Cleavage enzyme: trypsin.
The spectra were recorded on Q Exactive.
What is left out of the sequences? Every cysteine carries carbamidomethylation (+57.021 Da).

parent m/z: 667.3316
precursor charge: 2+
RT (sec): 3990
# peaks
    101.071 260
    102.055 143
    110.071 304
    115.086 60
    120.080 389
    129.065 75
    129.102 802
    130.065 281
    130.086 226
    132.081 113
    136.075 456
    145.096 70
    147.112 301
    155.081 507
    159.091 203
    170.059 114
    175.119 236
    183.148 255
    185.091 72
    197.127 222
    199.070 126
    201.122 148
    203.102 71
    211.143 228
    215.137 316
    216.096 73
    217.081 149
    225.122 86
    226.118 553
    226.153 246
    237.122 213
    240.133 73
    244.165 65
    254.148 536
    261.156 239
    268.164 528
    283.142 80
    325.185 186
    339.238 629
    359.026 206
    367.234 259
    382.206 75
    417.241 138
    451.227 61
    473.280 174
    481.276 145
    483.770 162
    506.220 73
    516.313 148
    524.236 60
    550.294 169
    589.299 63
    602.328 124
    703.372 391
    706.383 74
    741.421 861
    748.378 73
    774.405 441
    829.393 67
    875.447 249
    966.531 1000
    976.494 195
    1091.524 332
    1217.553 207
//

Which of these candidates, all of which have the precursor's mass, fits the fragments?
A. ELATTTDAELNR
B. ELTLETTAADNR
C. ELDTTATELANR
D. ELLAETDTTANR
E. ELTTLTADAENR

ELDTTATELANR, option C.

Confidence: 0.99
Annotated peaks:
- 102.055: a1
- 175.119: y1
- 215.137: a2
- 225.122: b2-H2O
- 473.280: y4
- 602.328: y5
- 703.372: y6
- 774.405: y7
- 875.447: y8
- 976.494: y9
- 1091.524: y10